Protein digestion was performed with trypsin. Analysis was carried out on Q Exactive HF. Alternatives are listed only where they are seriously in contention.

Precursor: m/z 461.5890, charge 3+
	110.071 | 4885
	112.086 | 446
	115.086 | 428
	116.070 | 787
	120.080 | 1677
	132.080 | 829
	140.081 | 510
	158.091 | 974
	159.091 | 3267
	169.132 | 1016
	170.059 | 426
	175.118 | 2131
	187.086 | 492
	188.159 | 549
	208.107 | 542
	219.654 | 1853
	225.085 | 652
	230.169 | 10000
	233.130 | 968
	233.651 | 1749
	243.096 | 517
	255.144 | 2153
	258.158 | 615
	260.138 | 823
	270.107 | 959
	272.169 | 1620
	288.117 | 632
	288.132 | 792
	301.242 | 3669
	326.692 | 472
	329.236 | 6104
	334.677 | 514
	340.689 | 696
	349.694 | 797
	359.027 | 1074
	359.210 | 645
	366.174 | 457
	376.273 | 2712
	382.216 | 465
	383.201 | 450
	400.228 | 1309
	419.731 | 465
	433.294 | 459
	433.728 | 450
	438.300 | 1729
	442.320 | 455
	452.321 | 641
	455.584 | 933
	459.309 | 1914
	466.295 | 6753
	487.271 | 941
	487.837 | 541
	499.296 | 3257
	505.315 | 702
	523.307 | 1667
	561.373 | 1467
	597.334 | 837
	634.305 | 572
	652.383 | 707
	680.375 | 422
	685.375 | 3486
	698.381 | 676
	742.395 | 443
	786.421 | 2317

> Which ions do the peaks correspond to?
175.118: y1, 272.169: y2, 400.228: y3, 499.296: y4, 685.375: y5, 786.421: y6, 329.236: b1, 466.295: b2, 233.651: b2++, 597.334: b3, 698.381: b4, 349.694: b4++, 158.091: y1-NH3, 255.144: y2-NH3, 382.216: y3-H2O, 383.201: y3-NH3, 334.677: y5-NH3++, 680.375: b4-H2O, 340.689: b4-H2O++, 433.728: b5-H2O++, 301.242: a1, 438.300: a2, 455.584: p-H2O+++, 260.138: internal-TW-CO, 288.132: internal-TW, 110.071: Imm-H, 112.086: Imm-R-NH3, 159.091: Imm-W, 230.169: cleaved tag

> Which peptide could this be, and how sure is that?
- [TMT6plex]-VHMTWVQPR | 99%